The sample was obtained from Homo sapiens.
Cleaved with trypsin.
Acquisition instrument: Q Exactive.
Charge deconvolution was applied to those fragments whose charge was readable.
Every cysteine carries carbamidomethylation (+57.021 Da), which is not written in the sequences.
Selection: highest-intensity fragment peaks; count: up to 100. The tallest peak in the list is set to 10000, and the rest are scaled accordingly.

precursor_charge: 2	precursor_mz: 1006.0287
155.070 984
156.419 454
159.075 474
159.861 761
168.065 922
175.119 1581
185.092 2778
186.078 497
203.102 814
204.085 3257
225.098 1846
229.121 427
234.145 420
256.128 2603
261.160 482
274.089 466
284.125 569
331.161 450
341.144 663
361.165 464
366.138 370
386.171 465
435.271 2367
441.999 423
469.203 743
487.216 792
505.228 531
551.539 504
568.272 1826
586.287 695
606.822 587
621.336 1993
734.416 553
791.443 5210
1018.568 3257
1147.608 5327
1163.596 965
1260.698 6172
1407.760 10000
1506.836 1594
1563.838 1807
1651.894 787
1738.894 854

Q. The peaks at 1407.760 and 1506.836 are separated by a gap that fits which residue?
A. The spacing comes out at 99.076. That corresponds to valine (V), residue mass 99.068.

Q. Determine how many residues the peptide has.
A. Length: 19 residues.

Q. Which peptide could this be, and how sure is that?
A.
* TTASSGVFLENLGIADFIR [99%]

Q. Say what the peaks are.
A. {"175.12": "y1", "435.27": "y3", "621.34": "y5", "734.42": "y6", "791.44": "y7", "1018.57": "y9", "1147.61": "y10", "1260.70": "y11", "1407.76": "y12", "1506.84": "y13", "1563.84": "y14", "203.10": "b2", "361.17": "b4", "505.23": "b6", "185.09": "b2-H2O", "256.13": "b3-H2O", "487.22": "b6-H2O", "586.29": "b7-H2O", "159.08": "internal AS", "261.16": "internal FL", "331.16": "internal SSGV"}